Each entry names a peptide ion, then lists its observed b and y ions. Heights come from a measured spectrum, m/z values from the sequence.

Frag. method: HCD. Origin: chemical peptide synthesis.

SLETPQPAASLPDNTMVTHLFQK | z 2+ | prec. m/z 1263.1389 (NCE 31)
201.123 | 339 "b2"
330.166 | 222 "b3"
422.240 | 375 "y3"
431.214 | 362 "b4"
656.325 | 275 "b6"
672.383 | 204 "y5"
773.430 | 340 "y6"
824.415 | 121 "b8"
872.499 | 161 "y7"
895.452 | 117 "b9"
935.480 | 545 "y17²⁺"
1048.036 | 167 "y19²⁺"
1163.081 | 177 "y21²⁺"
1219.623 | 116 "y22²⁺"
1430.710 | 999 "y12"
1543.794 | 163 "y13"
1630.826 | 243 "y14"
1701.863 | 116 "y15"
1869.953 | 464 "y17"

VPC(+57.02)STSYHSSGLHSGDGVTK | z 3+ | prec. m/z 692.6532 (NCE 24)
147.113 | 254 "y1"
197.128 | 274 "b2"
248.160 | 131 "y2"
357.159 | 132 "b3"
400.698 | 160 "y8²⁺"
572.783 | 168 "y12²⁺"
641.313 | 158 "y13²⁺"
663.331 | 170 "y7"
766.360 | 175 "y15²⁺"
800.390 | 139 "y8"
816.884 | 174 "y16²⁺"
836.855 | 242 "b16²⁺"
860.400 | 632 "y17²⁺"
865.365 | 125 "b17²⁺"
914.900 | 115 "b18²⁺"
932.393 | 111 "b8"
940.416 | 999 "y18²⁺"
965.423 | 202 "b19²⁺"
988.942 | 278 "y19²⁺"

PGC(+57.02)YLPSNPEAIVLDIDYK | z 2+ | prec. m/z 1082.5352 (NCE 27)
147.113 | 22 "y1"
310.176 | 158 "y2"
315.112 | 295 "b3"
425.203 | 89 "y3"
478.175 | 471 "b4"
538.287 | 121 "y4"
591.260 | 860 "b5"
653.314 | 111 "y5"
688.312 | 46 "b6"
766.398 | 110 "y6"
775.344 | 45 "b7"
787.409 | 27 "y14²⁺"
843.951 | 52 "y15²⁺"
865.467 | 125 "y7"
889.387 | 159 "b8"
978.551 | 73 "y8"
1049.588 | 82 "y9"
1115.483 | 30 "b10"
1186.520 | 42 "b11"
1275.683 | 381 "y11"
1299.604 | 63 "b12"
1389.726 | 56 "y12"
1398.672 | 42 "b13"
1476.758 | 55 "y13"
1511.756 | 28 "b14"
1573.811 | 999 "y14"
1626.783 | 32 "b15"
1686.895 | 73 "y15"
1739.867 | 26 "b16"
1854.894 | 25 "b17"